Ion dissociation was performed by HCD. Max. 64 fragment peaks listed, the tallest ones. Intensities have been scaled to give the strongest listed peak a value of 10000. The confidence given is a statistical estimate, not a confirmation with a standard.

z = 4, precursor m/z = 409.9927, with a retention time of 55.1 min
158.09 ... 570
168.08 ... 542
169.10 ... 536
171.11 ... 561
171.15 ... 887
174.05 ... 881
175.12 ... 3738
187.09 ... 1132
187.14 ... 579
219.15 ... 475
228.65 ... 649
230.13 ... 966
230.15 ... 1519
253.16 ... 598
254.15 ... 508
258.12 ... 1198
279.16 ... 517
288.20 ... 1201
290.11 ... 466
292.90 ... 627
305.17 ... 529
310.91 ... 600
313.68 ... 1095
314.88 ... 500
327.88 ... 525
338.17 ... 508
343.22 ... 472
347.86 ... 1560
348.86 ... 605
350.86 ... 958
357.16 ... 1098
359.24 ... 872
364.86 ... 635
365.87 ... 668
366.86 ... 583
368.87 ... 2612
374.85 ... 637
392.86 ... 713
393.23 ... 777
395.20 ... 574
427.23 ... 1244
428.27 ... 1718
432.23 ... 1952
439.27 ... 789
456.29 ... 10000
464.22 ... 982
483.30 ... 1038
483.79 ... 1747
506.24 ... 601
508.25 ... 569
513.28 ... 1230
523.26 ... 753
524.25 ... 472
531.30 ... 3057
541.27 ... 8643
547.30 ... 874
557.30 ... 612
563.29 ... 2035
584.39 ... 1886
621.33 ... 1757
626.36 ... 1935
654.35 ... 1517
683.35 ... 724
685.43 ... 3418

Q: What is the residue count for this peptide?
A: Its length is 14 residues.

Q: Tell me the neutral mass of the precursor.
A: Evaluating 4 × (m/z − 1.00728) gives 1635.942 Da.

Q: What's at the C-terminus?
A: Arginine, written R.

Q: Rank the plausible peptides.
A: (ac)-LRDNIQGITKPAIR - secure, 99%

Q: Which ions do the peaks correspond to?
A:
| m/z | ion |
|---|---|
| 158.09 | y1-NH3 |
| 169.10 | internal PA |
| 171.11 | internal GI |
| 175.12 | y1 |
| 228.65 | y4++ |
| 230.15 | internal TK |
| 288.20 | y2 |
| 343.22 | y6++ |
| 359.24 | y3 |
| 427.23 | b3 |
| 428.27 | y8++ |
| 439.27 | y4-NH3 |
| 456.29 | y4 |
| 483.30 | y9-H2O++ |
| 483.79 | y9-NH3++ |
| 513.28 | a4 |
| 523.26 | b4-H2O |
| 524.25 | b4-NH3 |
| 541.27 | b4 |
| 584.39 | y5 |
| 626.36 | a5 |
| 654.35 | b5 |
| 685.43 | y6 |

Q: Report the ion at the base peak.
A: m/z 456.29 is due to y4, that is, the last 4 residues (PAIR), charge 1+.

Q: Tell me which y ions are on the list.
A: y1, y2, y3, y4, y5, y6 and y8.